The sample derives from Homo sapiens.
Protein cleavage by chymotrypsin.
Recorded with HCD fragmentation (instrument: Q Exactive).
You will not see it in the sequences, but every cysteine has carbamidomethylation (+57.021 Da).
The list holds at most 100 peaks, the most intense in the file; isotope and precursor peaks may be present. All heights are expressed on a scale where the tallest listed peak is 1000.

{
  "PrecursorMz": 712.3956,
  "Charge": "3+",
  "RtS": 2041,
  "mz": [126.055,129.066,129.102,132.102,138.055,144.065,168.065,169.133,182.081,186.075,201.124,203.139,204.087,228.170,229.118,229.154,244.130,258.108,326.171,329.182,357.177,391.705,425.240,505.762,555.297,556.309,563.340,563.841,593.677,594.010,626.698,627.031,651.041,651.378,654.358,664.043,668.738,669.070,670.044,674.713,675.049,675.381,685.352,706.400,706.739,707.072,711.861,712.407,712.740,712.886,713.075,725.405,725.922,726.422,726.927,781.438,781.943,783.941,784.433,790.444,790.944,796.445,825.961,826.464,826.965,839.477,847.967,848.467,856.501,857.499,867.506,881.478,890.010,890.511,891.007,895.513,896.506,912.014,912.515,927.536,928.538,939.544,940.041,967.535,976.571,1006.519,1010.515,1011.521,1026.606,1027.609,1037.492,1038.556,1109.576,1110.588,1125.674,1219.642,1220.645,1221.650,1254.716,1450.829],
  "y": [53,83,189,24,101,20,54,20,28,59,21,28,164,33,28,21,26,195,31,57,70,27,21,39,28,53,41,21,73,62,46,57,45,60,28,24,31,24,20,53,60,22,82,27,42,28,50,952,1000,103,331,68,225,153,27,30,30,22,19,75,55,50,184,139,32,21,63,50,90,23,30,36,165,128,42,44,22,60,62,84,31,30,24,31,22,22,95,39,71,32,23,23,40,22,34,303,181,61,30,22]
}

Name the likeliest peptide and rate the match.
GAEVKAEPVEVVAPRGKSGAAL
Match confidence: 99%

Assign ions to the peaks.
132.102 (y1), 203.139 (y2), 856.501 (y9), 927.536 (y10), 1026.606 (y11), 1125.674 (y12), 563.340 (y12 2+), 1254.716 (y13), 1450.829 (y15), 725.922 (y15 2+), 790.444 (y16 2+), 825.961 (y17 2+), 890.010 (y18 2+), 939.544 (y19 2+), 626.698 (y19 3+), 129.066 (b2), 258.108 (b3), 357.177 (b4), 556.309 (b6), 685.352 (b7), 391.705 (b8 2+), 881.478 (b9), 1010.515 (b10), 505.762 (b10 2+), 1109.576 (b11), 555.297 (b11 2+), 839.477 (y9-NH3), 781.438 (y16-H2O 2+), 329.182 (a4), 706.400 (precursor-H2O 3+), 201.124 (internal EV-CO), 228.170 (internal VK), 229.118 (internal EV), 326.171 (internal EPV), 425.240 (internal PVEV), 563.841 (y12 2+ iso1), 627.031 (y19 3+ iso1), 706.739 (precursor-H2O 3+ iso1), 707.072 (precursor-H2O 3+ iso2), 726.422 (y15 2+ iso1), 726.927 (y15 2+ iso2), 781.943 (y16-H2O 2+ iso1), 790.944 (y16 2+ iso1), 826.464 (y17 2+ iso1), 826.965 (y17 2+ iso2), 857.499 (y9 iso1), 890.511 (y18 2+ iso1), 891.007 (y18 2+ iso2), 928.538 (y10 iso1), 940.041 (y19 2+ iso1), 1011.521 (b10 iso1), 1027.609 (y11 iso1), 1110.588 (b11 iso1)